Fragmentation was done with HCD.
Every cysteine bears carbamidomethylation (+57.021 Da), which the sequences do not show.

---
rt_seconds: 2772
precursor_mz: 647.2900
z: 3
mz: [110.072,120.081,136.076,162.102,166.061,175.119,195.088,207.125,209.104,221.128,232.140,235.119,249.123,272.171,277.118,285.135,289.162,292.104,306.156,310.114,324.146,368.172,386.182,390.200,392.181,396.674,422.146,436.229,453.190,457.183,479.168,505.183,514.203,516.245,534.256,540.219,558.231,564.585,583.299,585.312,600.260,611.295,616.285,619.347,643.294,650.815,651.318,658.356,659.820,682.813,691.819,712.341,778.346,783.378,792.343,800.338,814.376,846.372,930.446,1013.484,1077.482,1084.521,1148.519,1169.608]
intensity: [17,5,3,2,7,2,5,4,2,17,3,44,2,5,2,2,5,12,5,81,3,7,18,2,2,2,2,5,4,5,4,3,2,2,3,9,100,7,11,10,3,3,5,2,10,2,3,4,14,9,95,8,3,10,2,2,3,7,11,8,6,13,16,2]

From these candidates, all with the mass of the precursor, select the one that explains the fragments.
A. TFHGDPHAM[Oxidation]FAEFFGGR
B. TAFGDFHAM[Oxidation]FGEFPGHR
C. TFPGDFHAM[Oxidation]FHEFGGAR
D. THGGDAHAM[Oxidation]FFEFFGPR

A, i.e. TFHGDPHAM[Oxidation]FAEFFGGR. The matched b and y ions number 18 for A, 1 for B, 3 for C and 2 for D.

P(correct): 99%
Fragment assignments: {"y1": 175.12, "y2": 232.14, "y3": 289.16, "y4": 436.23, "y5": 583.30, "y6": 712.34, "y7": 783.38, "y8": 930.45, "y9": 1077.48, "y10": 1148.52, "y11++": 643.29, "y12++": 691.82, "y15++": 846.37, "y15+++": 564.59, "b2": 249.12, "b3": 386.18, "b5": 558.23, "b7": 792.34, "b7++": 396.67, "y9-CH4SO": 1013.48, "y10-CH4SO": 1084.52, "y11-CH4SO++": 611.30, "y12-CH4SO++": 659.82, "y12-H2O++": 682.81, "y15-CH4SO++": 814.38, "b3-H2O": 368.17, "b5-H2O": 540.22, "a2": 221.13, "internal HG": 195.09, "internal PH-CO": 207.13, "internal HA": 209.10, "internal PH": 235.12, "internal EF": 277.12, "internal FH": 285.14, "internal PHA": 306.16, "internal HGD": 310.11, "internal PHAM[Oxidation]": 453.19, "internal FHGD": 457.18, "internal PHAM[Oxidation]F": 600.26, "immonium H": 110.07, "immonium F": 120.08}